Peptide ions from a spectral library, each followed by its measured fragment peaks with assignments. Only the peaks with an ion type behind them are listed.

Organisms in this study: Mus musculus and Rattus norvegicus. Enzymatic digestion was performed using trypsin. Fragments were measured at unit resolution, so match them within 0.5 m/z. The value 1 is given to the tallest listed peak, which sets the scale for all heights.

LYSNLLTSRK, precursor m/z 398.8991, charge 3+
```text
459.83 -> 1.00 (y8++)
541.37 -> 0.50 (y9++)
249.13 -> 0.16 (a2)
532.36 -> 0.13 (y9-H2O++)
491.26 -> 0.08 (y4)
277.14 -> 0.05 (b2)
136.02 -> 0.04 (imm(Y))
416.35 -> 0.03 (y7++)
372.17 -> 0.03 (y3-H2O)
591.35 -> 0.02 (b5)
373.01 -> 0.01 (y3-H2O 13C)
```
Assignment confidence: 0.99

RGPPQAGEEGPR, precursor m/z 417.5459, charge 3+
```text
268.65 -> 1.00 (b5++)
715.41 -> 0.99 (y7)
458.28 -> 0.94 (y4)
536.28 -> 0.90 (b5)
644.38 -> 0.88 (y6)
461.77 -> 0.88 (b9++)
329.25 -> 0.88 (y3)
304.18 -> 0.83 (b6++)
311.20 -> 0.48 (b3)
587.36 -> 0.48 (y5)
358.26 -> 0.45 (y7++)
332.72 -> 0.45 (b7++)
607.38 -> 0.40 (b6)
490.39 -> 0.31 (b10++)
322.76 -> 0.31 (y6++)
214.24 -> 0.24 (b2)
204.62 -> 0.21 (b4++)
272.26 -> 0.20 (y2)
664.44 -> 0.17 (b7)
519.38 -> 0.14 (y10++ or b5-NH3)
```
Assignment confidence: 0.99

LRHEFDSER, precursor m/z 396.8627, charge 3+
```text
506.18 -> 1.00 (y4)
407.26 -> 0.43 (b3)
536.24 -> 0.42 (b4)
653.35 -> 0.35 (y5)
342.16 -> 0.35 (b5++)
268.62 -> 0.33 (b4++)
175.06 -> 0.28 (y1)
253.15 -> 0.16 (b2-NH3)
270.17 -> 0.15 (b2)
538.33 -> 0.15 (y8++)
460.18 -> 0.15 (y7++)
443.41 -> 0.14 (b7++)
373.17 -> 0.13 (y3-H2O)
408.22 -> 0.13 (b3 13C)
327.13 -> 0.11 (y5++)
120.08 -> 0.11 (imm(F))
537.40 -> 0.11 (b4 13C)
```
Assignment confidence: 0.99